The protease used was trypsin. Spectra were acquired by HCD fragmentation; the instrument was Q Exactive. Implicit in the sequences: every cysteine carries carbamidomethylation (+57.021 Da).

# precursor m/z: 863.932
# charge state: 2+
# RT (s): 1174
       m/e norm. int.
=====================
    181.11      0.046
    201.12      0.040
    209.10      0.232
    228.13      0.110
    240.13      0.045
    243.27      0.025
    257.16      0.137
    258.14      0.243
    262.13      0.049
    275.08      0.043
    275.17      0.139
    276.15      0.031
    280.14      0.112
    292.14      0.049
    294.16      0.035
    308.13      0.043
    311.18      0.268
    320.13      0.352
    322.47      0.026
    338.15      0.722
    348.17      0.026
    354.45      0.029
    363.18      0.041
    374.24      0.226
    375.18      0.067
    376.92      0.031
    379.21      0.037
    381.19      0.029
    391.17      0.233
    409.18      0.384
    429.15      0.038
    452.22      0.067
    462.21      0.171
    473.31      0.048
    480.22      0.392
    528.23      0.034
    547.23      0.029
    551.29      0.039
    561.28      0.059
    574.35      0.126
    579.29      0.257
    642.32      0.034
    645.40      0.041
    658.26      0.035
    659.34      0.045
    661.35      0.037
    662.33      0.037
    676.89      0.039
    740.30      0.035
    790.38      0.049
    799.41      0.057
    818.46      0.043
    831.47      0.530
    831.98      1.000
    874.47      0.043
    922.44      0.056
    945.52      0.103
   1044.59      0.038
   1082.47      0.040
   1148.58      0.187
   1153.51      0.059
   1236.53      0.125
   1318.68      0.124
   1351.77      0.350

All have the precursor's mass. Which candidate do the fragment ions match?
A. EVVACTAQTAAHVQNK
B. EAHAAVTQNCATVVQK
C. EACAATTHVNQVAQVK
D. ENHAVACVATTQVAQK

B; EAHAAVTQNCATVVQK.

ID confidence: high, 99%
Interpreted peaks: 181.11: internal AH-CO, 201.12: internal VT, 209.10: internal AH, 228.13: internal VQ, 257.16: y2-H2O+, 258.14: y2-NH3+, 275.08: internal NC, 275.17: y2+, 280.14: internal AHA, 320.13: b3-H2O+, 338.15: b3+, 374.24: y3+, 379.21: internal HAAV, 381.19: a4+, 391.17: b4-H2O+, 409.18: b4+, 452.22: a5+, 462.21: b5-H2O+, 473.31: y4+, 480.22: b5+, 551.29: a6+, 561.28: b6-H2O+, 574.35: y5+, 579.29: b6+, 645.40: y6+, 662.33: b7-H2O+, 790.38: b8-H2O+, 799.41: y15++, 922.44: b9+, 1082.47: b10+, 1148.58: y10+, 1153.51: b11+, 1236.53: b12-H2O+, 1318.68: y12+